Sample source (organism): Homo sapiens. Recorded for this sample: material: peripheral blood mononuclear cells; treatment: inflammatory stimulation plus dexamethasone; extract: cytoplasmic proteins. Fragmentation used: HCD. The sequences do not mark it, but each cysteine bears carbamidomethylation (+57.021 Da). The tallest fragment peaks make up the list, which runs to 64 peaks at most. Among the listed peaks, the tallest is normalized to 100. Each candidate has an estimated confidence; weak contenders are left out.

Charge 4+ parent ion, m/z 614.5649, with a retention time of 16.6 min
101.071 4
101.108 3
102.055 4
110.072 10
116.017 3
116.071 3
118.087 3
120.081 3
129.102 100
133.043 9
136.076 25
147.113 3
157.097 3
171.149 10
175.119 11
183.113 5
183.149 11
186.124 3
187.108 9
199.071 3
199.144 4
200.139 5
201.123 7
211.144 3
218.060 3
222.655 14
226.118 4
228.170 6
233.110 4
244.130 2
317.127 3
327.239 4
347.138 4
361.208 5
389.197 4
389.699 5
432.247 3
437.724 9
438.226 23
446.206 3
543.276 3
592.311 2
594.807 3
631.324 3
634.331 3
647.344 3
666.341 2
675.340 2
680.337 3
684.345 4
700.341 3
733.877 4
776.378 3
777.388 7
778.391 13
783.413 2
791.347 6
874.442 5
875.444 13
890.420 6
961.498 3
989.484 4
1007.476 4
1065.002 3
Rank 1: KVVGCSCVVVKDYGKESQAKDV
Estimated probability: 0.99
Mods: only the fixed ones
Formula: C104H175N29O35S2
Calculated monoisotopic mass: 2454.2247 Da
Mass error: +2.4 ppm
Bond coverage: 15 of 21
Matched peaks: y1+ (118.087), y2+ (233.110), y3+ (361.208), y4+ (432.247), y6+ (647.344), y7+ (776.378), y9+ (961.498), y12++ (684.345), y13++ (733.877), y14++ (783.413), y19++ (1065.002), b2+ (228.170), b3+ (327.239), b6+ (631.324), b7+ (791.347), b8+ (890.420), b9+ (989.484), b12++ (666.341), b18+++ (675.340), y5-NH3+ (543.276), b2-NH3+ (211.144), a1+ (101.108), internal VGC (317.127), internal SCV (347.138), internal SCVV (446.206), Imm-Q (101.071), Imm-E (102.055), Imm-C(cam) (133.043), Imm-Y (136.076)